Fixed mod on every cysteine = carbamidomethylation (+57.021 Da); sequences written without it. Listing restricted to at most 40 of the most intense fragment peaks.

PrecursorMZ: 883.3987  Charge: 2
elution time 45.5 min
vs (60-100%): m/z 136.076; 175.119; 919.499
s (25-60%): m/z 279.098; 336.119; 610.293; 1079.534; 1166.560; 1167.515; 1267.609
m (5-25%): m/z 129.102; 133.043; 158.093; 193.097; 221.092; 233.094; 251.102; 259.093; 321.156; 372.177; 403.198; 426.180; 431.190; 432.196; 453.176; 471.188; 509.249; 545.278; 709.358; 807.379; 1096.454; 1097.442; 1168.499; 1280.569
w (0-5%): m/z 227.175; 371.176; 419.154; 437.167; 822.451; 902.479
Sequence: YDGYTSCPLVTGYNR
Confidence: high
Mods: only the fixed ones; Chemical formula: C77H112N20O26S; Mass error: +2.9 ppm; Bond coverage: 11 of 14; Protein match: Sulfide:quinone oxidoreductase, mitochondrial (SQOR, Q9Y6N5); Protein's organism: Homo sapiens
Fragment ions:
y8 919.499
Imm-Y 136.076
y1 175.119
b3 336.119
y11 1267.609
y10 1166.560
y5 610.293
y9 1079.534
b2 279.098
y4 509.249
y6 709.358
a2 251.102
int(GY-CO) 193.097
Imm-C(cam) 133.043
y1-NH3 158.093
int(GY) 221.092
y8-NH3 902.479
y7 822.451
int(CPL) 371.176
int(DGYT) 437.167

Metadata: Sample species: Homo sapiens. Enzyme used for proteolysis: trypsin. Spectra were acquired by HCD fragmentation; the instrument was Q Exactive.